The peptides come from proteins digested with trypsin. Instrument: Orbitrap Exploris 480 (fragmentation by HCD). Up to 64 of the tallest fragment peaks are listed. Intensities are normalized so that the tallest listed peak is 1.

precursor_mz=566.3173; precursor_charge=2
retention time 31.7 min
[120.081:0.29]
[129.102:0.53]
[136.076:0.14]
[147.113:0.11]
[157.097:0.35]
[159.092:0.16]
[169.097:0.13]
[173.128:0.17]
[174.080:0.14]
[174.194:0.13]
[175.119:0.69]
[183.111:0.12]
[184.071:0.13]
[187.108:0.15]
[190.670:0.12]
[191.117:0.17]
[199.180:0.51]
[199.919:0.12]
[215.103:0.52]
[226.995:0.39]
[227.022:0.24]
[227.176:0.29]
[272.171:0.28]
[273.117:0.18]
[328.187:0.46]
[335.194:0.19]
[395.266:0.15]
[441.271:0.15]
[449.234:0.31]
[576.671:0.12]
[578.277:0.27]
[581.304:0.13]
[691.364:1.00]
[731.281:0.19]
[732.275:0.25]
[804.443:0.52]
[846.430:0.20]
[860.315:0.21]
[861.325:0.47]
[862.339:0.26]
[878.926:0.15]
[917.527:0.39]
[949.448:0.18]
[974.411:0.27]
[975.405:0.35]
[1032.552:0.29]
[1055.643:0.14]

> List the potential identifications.
VDLILENTSK
P(correct): 99%
Other candidates: none

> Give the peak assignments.
129.102 is y1-H2O, 147.113 is y1, 187.108 is a2, 215.103 is b2, 328.187 is b3, 335.194 is y3, 441.271 is b4, 449.234 is y4, 578.277 is y5, 691.364 is y6, 804.443 is y7, 917.527 is y8, 1032.552 is y9

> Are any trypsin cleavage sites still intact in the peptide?
None.

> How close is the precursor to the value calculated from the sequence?
+1.5 ppm, based on a calculated m/z of 566.3164.

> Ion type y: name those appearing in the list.
y1, y3, y4, y5, y6, y7, y8 and y9.